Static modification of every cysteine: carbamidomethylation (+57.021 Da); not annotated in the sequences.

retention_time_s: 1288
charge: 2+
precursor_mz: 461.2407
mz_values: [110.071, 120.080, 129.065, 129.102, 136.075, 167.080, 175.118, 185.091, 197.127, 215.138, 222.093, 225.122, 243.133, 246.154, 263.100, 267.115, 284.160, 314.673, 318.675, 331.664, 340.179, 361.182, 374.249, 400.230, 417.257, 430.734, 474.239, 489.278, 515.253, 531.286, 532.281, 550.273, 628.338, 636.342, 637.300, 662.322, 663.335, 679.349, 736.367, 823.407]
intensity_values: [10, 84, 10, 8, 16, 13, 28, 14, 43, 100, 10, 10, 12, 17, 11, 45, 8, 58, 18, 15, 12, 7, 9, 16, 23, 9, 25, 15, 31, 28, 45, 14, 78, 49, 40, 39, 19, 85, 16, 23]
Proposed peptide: EIFDK[Carbamyl]AR (high)
Modifications: carbamylation on K5
Matched intensity: 47%
Cleavages seen: 5 of 6
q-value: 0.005
From protein: Transitional endoplasmic reticulum ATPase (VCP, P55072)
Protein positions: 561-567
Taxon: Homo sapiens
Precursor neutral mass: 920.467 Da
Labelled peaks: 215.138 [a(2)], 679.349 [y(5)], 120.080 [immonium F], 532.281 [y(4)], 662.322 [y(5)-NH3], 515.253 [y(4)-NH3], 175.118 [y(1)], 417.257 [y(3)], 246.154 [y(2)], 400.230 [y(3)-NH3], 331.664 [y(5)-NH3²⁺], 243.133 [b(2)], 340.179 [y(5)²⁺], 263.100 [internal-FD], 225.122 [b(2)-H2O]

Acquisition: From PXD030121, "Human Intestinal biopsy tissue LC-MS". Organism: Homo sapiens. Conditions of this sample: material: colon biopsy tissue; clinical group: severe ulcerative colitis; treatment: none (no infliximab history). Protein digestion was performed with trypsin. Peptides were fragmented with HCD and the spectra were recorded on Orbitrap Exploris 480.